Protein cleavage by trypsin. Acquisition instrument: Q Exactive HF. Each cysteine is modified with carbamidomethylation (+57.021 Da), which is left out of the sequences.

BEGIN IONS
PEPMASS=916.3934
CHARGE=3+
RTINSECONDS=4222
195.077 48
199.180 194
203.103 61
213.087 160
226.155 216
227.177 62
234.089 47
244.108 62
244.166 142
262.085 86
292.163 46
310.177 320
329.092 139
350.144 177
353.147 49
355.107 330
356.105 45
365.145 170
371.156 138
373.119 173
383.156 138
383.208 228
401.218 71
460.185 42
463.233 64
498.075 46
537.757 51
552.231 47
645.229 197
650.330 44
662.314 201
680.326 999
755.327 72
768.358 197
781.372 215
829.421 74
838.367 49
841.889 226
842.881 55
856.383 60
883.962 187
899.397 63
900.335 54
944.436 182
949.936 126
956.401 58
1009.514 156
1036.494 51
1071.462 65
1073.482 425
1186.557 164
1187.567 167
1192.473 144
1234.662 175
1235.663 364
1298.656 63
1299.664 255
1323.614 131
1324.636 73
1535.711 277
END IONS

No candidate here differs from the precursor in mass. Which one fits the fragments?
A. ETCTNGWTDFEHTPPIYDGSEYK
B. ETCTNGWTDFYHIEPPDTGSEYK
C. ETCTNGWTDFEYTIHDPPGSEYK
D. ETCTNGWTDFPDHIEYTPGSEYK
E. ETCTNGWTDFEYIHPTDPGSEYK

It is D, ETCTNGWTDFPDHIEYTPGSEYK.

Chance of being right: 99%
Fragment assignments: 203.103 [a2], 213.087 [b2-H2O], 234.089 [int. TC-CO], 244.108 [int. GW], 262.085 [int. TC], 292.163 [y2-H2O], 310.177 [y2], 350.144 [int. PDH], 371.156 [int. PGSE], 373.119 [b3-H2O], 460.185 [int. GWTD], 463.233 [int. PDHI], 645.229 [b6-H2O], 662.314 [y11++], 680.326 [y6], 768.358 [y13++], 781.372 [y7], 841.889 [y14++], 899.397 [y15++], 944.436 [y8], 949.936 [y16++], 1071.462 [y18++], 1073.482 [y9], 1186.557 [y10], 1187.567 [y10 isotope], 1323.614 [y11], 1535.711 [y13]